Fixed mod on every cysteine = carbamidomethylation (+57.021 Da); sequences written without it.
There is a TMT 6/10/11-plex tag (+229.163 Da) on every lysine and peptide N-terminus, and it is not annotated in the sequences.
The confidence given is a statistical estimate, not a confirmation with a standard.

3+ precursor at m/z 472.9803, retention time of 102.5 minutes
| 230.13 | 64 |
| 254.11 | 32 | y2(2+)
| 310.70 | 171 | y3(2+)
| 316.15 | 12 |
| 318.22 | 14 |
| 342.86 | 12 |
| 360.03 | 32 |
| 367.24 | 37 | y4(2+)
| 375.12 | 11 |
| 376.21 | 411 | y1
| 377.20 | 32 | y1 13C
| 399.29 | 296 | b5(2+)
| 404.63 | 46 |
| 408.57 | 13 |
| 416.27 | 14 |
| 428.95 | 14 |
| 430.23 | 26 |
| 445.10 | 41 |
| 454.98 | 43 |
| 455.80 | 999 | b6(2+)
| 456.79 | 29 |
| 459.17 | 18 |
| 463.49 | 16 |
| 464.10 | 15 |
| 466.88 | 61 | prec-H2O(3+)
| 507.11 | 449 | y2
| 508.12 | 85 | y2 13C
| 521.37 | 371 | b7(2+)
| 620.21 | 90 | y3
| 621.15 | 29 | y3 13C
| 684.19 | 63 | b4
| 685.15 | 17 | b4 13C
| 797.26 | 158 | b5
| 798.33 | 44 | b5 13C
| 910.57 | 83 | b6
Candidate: IVEILLMK
Reliability: 0.99
PTMs: only the fixed ones; Molecular formula: C61[13C]8H123N11[15N]2O15S; Calculated mass: 1415.9191 Da; Share of listed intensity explained: 89%; Observed mass: 1415.919 Da; Order taken from the database: I1-I4

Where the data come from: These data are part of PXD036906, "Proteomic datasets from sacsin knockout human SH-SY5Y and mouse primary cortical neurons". Sample organism: Mus musculus. The protease used was trypsin. The fragments were produced by CID. Fragments were measured at unit resolution, so match them within 0.5 m/z.